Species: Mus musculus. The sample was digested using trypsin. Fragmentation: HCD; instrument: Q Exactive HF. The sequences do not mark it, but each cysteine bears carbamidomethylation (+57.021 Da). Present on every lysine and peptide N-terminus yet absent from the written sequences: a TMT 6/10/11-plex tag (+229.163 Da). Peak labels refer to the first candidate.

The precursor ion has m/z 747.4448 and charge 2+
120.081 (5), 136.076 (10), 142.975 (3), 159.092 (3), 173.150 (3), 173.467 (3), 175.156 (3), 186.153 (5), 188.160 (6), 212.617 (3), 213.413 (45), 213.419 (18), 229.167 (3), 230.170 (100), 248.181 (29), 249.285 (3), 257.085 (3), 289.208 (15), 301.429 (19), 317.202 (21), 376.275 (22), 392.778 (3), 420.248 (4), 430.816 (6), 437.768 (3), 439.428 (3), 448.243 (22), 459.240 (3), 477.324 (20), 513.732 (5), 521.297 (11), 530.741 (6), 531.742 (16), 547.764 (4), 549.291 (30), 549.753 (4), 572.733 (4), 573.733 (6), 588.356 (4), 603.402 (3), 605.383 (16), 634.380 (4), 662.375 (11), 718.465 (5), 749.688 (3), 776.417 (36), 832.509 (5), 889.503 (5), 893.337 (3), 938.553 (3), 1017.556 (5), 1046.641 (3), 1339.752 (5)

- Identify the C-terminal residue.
  Lysine, symbol K.

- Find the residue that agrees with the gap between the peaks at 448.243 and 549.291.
  The step is 101.048; threonine (T) has residue mass 101.048 and matches it.

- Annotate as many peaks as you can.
  230.170 (intact tag), 776.417 (b5+), 549.291 (b3+), 448.243 (b2+), 376.275 (y1+), 317.202 (b1+), 477.324 (y2+), 605.383 (y3+), 289.208 (a1+), 521.297 (a3+), 662.375 (b4+), 718.465 (y4+), 832.509 (y5+), 889.503 (b6+), 1017.556 (b7+), 588.356 (y3-NH3+), 420.248 (a2+), 634.380 (a4+), 1046.641 (y7+)

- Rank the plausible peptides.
  SMTLNLQTK
Chance of being right: 99%

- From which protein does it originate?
  Leucine-rich repeat-containing protein 7 (Lrrc7, E9Q6L9), residues 1317 to 1325.

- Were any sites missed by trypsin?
  No missed cleavages.

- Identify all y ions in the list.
  y1, y2, y3, y4, y5 and y7.

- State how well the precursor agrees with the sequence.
  Compared with the calculated m/z (747.4417), the error amounts to +4.1 ppm.